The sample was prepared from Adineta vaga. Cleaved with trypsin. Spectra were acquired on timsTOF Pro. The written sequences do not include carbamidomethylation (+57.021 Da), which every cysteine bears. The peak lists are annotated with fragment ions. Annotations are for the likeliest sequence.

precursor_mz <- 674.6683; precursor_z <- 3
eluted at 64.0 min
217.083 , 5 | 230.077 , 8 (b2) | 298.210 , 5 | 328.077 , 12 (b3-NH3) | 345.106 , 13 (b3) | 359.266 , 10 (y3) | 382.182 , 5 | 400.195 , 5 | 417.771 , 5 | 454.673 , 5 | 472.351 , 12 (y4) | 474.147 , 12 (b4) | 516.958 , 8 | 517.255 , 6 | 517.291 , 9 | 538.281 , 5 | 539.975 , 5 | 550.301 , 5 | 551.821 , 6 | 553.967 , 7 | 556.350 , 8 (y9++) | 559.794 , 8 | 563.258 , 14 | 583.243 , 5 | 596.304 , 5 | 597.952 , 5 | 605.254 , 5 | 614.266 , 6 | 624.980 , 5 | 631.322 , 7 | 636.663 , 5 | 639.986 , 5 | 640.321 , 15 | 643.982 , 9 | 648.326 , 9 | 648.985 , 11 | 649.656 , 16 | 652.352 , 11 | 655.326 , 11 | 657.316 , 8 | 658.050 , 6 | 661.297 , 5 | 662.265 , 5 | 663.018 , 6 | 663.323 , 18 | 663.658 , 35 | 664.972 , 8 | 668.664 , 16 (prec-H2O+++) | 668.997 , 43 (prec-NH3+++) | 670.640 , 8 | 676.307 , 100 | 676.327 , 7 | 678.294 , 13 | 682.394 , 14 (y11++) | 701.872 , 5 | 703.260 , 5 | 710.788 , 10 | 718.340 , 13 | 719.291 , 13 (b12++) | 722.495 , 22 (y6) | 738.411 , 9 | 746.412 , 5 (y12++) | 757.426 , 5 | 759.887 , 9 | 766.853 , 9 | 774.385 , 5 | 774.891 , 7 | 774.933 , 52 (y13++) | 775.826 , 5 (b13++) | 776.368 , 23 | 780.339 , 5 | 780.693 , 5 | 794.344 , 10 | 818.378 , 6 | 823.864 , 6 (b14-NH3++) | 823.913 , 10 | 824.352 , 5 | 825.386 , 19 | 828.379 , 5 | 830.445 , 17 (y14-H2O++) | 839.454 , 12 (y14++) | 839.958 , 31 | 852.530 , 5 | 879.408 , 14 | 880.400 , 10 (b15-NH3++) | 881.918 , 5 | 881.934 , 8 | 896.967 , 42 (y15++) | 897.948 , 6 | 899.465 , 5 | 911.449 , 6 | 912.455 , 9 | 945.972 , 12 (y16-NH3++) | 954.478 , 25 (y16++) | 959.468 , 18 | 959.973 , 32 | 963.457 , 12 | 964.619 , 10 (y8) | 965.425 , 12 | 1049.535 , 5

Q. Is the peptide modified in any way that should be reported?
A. No.

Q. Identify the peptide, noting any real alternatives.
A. NDDEGQDHFIEHILIVK, probability 0.99

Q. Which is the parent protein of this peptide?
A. DNA-directed RNA polymerase II subunit RPB3 (BJG266_LOCUS19749, A0A815F1K4, Adineta steineri), residues 136 to 152; number of other genes with the same peptide: 6.